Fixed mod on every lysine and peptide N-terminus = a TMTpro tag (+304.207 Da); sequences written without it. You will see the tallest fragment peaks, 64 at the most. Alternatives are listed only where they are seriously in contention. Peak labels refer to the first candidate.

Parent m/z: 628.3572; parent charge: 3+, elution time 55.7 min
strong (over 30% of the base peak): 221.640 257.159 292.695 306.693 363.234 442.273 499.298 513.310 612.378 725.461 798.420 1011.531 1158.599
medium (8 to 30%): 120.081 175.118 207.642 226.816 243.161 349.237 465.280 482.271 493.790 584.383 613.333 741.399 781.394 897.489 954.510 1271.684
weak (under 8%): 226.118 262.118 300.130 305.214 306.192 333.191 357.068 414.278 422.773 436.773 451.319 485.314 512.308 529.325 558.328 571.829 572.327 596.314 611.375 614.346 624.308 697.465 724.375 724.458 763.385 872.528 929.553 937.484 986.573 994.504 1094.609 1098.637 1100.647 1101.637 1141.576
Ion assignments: 175.118: y1 +R; 499.298: y4 +PQV; 741.399: y6 +QN; 798.420: y7 +G; 897.489: y8 +V; 954.510: y9 +G; 1011.531: y10 +G; 1158.599: y11 +F; 1271.684: y12 +I; 442.273: b1 +H; 221.640: b1++; 513.310: b2 +A; 257.159: b2++; 612.378: b3 +V; 306.693: b3++; 725.461: b4 +I; 363.234: b4++; 872.528: b5 +F; 436.773: b5++; 929.553: b6 +G; 465.280: b6++; 986.573: b7 +G; 493.790: b7++; 571.829: b9++ +VG; 482.271: y4-NH3; 596.314: y5-NH3; 724.375: y6-NH3; 781.394: y7-NH3; 937.484: y9-NH3; 994.504: y10-NH3; 1141.576: y11-NH3; 414.278: a1; 485.314: a2; 584.383: a3; 697.465: a4; 226.118: PQ internal; 262.118: FGG internal; 300.130: GQN internal; 120.081: imm. F; 305.214: intact tag; 572.327: b9++ 13C
Rank 1: HAVIFGGVGQNPQVR
Conf.: confident, 99%
Mods: only the fixed ones; Elemental formula: C78[13C]7H136N24[15N]2O22; Theoretical neutral mass: 1882.0498 Da; Share of listed intensity explained: 84%; Bond coverage: 11 of 14; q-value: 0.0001; Organism: Bdellovibrio bacteriovorus; Measured neutral mass: 1882.050 Da; Stretches of unproven order: Q10-N11, P12-V14

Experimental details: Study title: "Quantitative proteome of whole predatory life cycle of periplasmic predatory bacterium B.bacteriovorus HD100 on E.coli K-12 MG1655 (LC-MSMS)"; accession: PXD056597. The analysed material came from Bdellovibrio bacteriovorus HD100. Recorded for this sample: strain: HD100 and K-12 MG1655; material: cell pellet; genotype: wild type; medium: Ca/HEPES buffer. Enzymatic digestion was performed using trypsin. Run on Orbitrap Fusion Lumos.